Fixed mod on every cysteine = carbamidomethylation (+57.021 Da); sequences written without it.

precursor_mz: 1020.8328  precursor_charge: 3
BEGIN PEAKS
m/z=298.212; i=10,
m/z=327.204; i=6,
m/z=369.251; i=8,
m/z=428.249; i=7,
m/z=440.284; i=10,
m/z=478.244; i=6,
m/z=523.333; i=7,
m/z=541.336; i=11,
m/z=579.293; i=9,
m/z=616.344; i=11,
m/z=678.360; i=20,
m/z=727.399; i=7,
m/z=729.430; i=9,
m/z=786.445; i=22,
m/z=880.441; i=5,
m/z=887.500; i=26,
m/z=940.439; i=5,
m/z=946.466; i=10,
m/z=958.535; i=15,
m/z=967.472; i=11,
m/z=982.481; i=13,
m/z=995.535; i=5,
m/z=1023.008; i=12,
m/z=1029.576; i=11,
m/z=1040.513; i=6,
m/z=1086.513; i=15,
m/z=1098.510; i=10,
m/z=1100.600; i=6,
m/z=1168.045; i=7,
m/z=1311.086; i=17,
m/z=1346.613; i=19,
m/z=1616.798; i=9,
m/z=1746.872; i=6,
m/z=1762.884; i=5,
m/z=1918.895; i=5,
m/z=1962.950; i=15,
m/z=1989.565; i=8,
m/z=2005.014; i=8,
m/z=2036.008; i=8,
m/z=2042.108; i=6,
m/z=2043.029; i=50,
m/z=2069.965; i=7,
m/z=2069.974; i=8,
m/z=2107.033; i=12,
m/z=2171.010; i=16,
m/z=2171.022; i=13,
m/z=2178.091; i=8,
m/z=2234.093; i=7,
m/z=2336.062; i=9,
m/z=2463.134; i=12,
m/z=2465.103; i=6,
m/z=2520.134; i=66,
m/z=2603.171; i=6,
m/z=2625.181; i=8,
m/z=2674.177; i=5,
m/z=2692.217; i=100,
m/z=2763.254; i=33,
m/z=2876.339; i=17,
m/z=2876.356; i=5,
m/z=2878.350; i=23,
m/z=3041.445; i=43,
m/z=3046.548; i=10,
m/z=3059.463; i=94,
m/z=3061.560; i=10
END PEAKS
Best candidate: LALAATGEYTTFHGGTVSNAMSAMVTTMAR
Estimated probability: 0.99
Modified residues: none | Elemental formula: C130H210N36O43S3 | Calculated monoisotopic mass: 3059.4515 Da | Intensity explained: 45% | Cleavages seen: 16 of 29 | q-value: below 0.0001 | Residues whose order the peaks leave open: L1-A2, T11-N19, A23-M24, T27-R30
Peak annotations: y26 = 2692.22; y24 = 2520.13; y27 = 2763.25; y6 = 678.36; y26(2+) = 1346.61; y25(2+) = 1311.09; y28 = 2876.34; y21 = 2171.01; b20 = 1962.95; y23 = 2463.13; b6 = 541.34; y9 = 967.47; b5 = 440.28; b3 = 298.21; b19(2+) = 946.47; y10 = 1098.51; y5 = 579.29; b4 = 369.25; b8 = 727.40; y20 = 2069.97; y25-H2O = 2603.17; y4 = 478.24; int(ALAA) = 327.20; y8 = 880.44; y26-H2O = 2674.18

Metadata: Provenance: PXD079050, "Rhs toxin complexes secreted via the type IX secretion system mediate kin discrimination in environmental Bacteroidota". The sample was obtained from Chryseobacterium nematophagum. Sample conditions: material: culture supernatant (secreted proteins); genotype: wild type; time: overnight culture; extract: TCA precipitation. Digest: trypsin. The spectra were recorded on timsTOF HT.